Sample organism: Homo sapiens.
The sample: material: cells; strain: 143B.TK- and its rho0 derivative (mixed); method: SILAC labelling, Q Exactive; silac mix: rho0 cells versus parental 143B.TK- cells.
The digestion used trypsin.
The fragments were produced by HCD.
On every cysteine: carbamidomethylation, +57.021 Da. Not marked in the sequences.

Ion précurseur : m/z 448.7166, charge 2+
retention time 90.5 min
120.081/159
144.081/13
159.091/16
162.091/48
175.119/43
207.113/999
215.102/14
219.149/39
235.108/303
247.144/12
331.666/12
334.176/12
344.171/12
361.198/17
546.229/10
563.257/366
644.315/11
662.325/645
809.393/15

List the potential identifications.
  SFVDSWR [very strong, 99%]

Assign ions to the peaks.
120.08 → immonium F
159.09 → immonium W
175.12 → y1
207.11 → a2
215.10 → int VD
219.15 → int FV-CO
235.11 → b2
247.14 → int FV
331.67 → y5²⁺
334.18 → b3
344.17 → y2-NH3
361.20 → y2
546.23 → y4-NH3
563.26 → y4
644.32 → y5-H2O
662.33 → y5
809.39 → y6

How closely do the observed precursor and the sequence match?
The m/z should be 448.7167 in theory, so the error is -0.2 ppm.

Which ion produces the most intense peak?
Assignment for m/z 207.113: a2, i.e. the first 2 residues (SF), charge 1+, minus CO.